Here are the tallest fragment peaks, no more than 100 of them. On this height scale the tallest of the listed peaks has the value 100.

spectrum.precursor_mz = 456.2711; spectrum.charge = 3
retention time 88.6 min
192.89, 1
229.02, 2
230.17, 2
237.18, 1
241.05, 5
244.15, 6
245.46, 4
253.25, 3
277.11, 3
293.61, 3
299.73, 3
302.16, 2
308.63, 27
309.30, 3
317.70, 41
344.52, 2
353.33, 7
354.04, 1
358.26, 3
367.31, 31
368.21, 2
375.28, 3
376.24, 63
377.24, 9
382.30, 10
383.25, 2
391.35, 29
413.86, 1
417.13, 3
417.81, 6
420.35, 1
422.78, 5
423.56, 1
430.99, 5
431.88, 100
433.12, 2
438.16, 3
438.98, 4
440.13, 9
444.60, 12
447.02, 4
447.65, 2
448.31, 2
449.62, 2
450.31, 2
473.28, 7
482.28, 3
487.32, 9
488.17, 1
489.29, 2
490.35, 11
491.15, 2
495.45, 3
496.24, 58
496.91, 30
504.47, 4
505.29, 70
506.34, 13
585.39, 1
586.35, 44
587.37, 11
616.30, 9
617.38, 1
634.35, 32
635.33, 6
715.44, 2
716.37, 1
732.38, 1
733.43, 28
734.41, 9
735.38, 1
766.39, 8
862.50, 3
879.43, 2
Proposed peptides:
1. K(+229.16)DLFEEK(+229.16) (confidence 0.35)
2. (+229.16)-KDLFEEK(+229.16) (confidence 0.35)
3. K(+229.16)DIFEEK(+229.16) (confidence 0.15)
Annotation (top candidate):
253.25  y2^2
317.70  y3^2
367.31  b4^2
376.24  y1
377.24  y1 13C
382.30  y4-H2O^2
391.35  y4^2
431.88  b5^2
447.65  y5^2
473.28  b2
487.32  y2-H2O or b6-H2O^2
496.24  b6^2
505.29  y2
506.34  y2 13C
586.35  b3
587.37  b3 13C
616.30  y3-H2O
617.38  y3-H2O 13C
634.35  y3
635.33  y3 13C
733.43  b4
734.41  b4 13C
862.50  b5

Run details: The origin of the sample is Homo sapiens. The proteins had been digested by trypsin. Fragmentation by CID; spectra measured on Orbitrap Fusion. Fragment m/z values are accurate only to about 0.5.